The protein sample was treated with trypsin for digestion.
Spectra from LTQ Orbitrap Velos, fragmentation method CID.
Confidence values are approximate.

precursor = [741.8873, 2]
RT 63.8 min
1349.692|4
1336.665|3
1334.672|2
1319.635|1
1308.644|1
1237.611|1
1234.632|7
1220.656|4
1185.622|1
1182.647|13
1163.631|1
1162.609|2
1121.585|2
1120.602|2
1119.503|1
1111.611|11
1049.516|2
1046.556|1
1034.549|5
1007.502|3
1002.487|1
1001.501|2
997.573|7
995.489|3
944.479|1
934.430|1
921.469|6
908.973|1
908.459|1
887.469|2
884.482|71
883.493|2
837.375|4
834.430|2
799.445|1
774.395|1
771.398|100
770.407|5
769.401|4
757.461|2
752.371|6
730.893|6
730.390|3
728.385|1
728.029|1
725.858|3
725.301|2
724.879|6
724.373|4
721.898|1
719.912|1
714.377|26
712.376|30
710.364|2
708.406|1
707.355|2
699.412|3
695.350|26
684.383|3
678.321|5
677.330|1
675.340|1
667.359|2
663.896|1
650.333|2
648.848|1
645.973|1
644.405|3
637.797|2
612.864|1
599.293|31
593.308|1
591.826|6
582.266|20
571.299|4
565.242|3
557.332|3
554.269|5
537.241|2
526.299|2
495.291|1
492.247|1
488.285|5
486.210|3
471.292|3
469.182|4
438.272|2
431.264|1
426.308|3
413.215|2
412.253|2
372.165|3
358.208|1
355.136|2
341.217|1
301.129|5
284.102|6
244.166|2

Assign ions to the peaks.
431.264 is y(5), 488.285 is y(6), 714.377 is y(8), 771.398 is y(9), 884.482 is y(10), 997.573 is y(11), 1111.611 is y(12), 1182.647 is y(13), 591.826 is y(13)^2+, 648.848 is y(14)^2+, 301.129 is b(2), 372.165 is b(3), 486.210 is b(4), 599.293 is b(5), 712.376 is b(6), 769.401 is b(7), 995.489 is b(9), 1336.665 is b(14), 284.102 is b(2)-NH3, 355.136 is b(3)-NH3, 469.182 is b(4)-NH3, 582.266 is b(5)-NH3, 695.350 is b(6)-NH3, 752.371 is b(7)-NH3, 1319.635 is b(14)-NH3, 571.299 is a(5), 684.383 is a(6), 341.217 is NII internal, 412.253 is ANII internal, 413.215 is NANI internal

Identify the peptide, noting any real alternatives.
WNANIIGPQ[+0.9840]GGGAVK [98%]

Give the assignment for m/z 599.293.
The peak at m/z 599.293 is the ion b(5), which here means the first 5 residues (WNANI), charge 1+.

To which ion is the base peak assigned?
That's y(9) at m/z 771.398, in other words the last 9 residues (GPQGGGAVK), charge 1+.

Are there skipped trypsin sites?
Missed cleavages: none.